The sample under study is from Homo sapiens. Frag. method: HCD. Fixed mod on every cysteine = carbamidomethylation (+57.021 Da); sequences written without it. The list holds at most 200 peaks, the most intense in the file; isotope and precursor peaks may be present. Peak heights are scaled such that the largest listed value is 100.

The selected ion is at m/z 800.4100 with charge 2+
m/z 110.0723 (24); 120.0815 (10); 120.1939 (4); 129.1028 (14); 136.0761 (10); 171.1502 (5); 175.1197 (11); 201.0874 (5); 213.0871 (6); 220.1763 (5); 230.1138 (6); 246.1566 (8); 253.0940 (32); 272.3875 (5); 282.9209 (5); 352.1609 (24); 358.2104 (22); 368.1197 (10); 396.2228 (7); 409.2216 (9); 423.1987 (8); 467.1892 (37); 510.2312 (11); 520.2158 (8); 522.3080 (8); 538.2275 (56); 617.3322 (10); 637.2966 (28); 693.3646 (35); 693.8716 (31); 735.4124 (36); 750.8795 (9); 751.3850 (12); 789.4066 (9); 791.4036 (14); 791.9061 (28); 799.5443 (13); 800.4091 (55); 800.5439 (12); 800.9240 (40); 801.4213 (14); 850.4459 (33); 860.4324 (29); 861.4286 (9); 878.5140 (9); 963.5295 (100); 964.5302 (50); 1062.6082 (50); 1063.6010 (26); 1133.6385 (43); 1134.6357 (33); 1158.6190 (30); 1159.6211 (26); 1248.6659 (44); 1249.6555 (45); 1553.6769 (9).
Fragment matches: 175.1197 y(1), 246.1566 y(2), 409.2216 y(3), 522.3080 y(4), 735.4124 y(6), 850.4459 y(7), 963.5295 y(8), 1062.6082 y(9), 1133.6385 y(10), 1248.6659 y(11), 693.3646 y(12)²⁺, 750.8795 y(13)²⁺, 352.1609 b(3), 467.1892 b(4), 538.2275 b(5), 637.2966 b(6), 520.2158 b(5)-H2O, 510.2312 a(5), 791.4036 p-H2O²⁺, 791.9061 p-NH3²⁺, 800.4091 p²⁺, 253.0940 int DH, 368.1197 int DHD, 423.1987 int HDAV, 110.0723 immonium H, 136.0761 immonium Y, 693.8716 y(12)²⁺ iso1, 751.3850 y(13)²⁺ iso1, 964.5302 y(8) iso1, 1134.6357 y(10) iso1
Candidate sequences: {"VDHDAVLDNVLYAR": "near certain"}
Mods: none | Formula: C70H110N20O23 | Precursor mass error: +0.1 ppm | Cleavages seen: 12 of 13 | Measured neutral mass: 1598.805 Da